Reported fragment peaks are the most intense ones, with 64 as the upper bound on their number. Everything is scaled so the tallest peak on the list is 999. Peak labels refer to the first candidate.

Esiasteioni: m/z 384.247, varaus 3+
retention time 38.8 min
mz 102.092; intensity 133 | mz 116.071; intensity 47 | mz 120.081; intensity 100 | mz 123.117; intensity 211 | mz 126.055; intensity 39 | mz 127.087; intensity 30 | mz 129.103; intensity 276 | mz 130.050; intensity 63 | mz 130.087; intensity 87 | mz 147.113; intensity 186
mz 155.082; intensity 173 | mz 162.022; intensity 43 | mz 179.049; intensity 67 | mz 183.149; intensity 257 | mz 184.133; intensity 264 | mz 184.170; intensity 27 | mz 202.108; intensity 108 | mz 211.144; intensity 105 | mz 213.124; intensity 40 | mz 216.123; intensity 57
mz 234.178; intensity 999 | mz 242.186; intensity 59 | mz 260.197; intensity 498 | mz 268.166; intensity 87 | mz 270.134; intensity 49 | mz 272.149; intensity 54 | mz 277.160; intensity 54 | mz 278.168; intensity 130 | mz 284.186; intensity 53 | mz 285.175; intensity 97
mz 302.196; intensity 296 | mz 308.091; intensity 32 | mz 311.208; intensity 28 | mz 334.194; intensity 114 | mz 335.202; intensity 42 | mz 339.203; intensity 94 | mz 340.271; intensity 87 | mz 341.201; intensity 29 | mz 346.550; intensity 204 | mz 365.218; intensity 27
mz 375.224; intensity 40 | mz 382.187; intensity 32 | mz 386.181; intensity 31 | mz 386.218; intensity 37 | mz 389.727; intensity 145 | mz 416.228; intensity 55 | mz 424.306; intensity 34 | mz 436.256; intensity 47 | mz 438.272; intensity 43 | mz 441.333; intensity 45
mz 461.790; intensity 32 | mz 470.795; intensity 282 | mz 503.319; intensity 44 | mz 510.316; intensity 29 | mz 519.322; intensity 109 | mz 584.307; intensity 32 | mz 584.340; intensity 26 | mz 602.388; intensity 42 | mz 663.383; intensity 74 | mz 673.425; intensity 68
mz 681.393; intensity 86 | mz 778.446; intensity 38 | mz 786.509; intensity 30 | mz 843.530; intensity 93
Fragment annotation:
- y1 +K, 147.113
- y2 +L, 260.197
- y3 +D, 375.224
- y4 +K, 503.319
- y5 +V, 602.388
- y6 +A, 673.425
- y7 +L, 786.509
- y8 +G, 843.530
- y9++ +P, 470.795
- y10++ +P, 519.322
- y10+++, 346.550
- b2 +LP, 211.144
- b4 +PG, 365.218
- y1-H2O, 129.103
- y1-NH3, 130.087
- y2-H2O, 242.186
- y9-H2O++, 461.790
- y10-H2O++, 510.316
- a2, 183.149
- int PGL, 268.166
- int PGLA, 339.203
- int PPGLA, 436.256
- int PGLAV, 438.272
Assignment: LPPGLAVKDLK
Est. probability: 99%
Mods: none; Theoretical neutral mass: 1149.7121 Da; Source protein: Large ribosomal subunit protein eL38 (Rpl38, Q9JJI8); Species: Mus musculus

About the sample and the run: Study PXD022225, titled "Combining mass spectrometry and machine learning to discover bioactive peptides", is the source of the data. Taxonomy: Mus musculus. Digestion enzyme: none used. These are HCD spectra.